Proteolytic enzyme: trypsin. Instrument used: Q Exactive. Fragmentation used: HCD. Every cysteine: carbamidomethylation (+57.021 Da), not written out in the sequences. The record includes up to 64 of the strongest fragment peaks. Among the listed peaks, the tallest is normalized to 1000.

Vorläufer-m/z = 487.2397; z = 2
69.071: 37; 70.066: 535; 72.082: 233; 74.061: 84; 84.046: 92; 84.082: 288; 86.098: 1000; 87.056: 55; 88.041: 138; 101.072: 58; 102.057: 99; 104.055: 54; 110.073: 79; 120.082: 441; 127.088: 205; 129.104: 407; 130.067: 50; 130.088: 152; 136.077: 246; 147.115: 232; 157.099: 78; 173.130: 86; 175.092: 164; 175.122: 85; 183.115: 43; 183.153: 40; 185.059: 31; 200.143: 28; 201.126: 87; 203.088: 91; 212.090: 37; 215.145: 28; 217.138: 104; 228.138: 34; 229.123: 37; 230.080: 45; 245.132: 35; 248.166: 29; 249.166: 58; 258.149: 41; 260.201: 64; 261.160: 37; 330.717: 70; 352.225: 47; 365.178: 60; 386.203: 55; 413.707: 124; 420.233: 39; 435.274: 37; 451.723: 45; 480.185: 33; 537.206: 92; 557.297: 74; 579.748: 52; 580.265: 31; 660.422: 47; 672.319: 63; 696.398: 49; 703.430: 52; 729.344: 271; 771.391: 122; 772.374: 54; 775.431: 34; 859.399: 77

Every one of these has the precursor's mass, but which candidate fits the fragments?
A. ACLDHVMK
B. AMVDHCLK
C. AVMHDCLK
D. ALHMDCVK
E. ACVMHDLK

B fits best. Matched b and y ion counts: 2 for A, 8 for B, 5 for C, 2 for D and 3 for E.

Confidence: almost certain
Ions assigned: y1 at 147.115, y2 at 260.201, y3 at 420.233, y4 at 557.297, y5 at 672.319, y6 at 771.391, y6^2+ at 386.203, y7^2+ at 451.723, b2 at 203.088, y1-H2O at 129.104, y1-NH3 at 130.088, a2 at 175.092, imm. V at 72.082, imm. K-NH3 at 84.082, imm. L/I at 86.098, imm. D at 88.041, imm. M at 104.055, imm. H at 110.073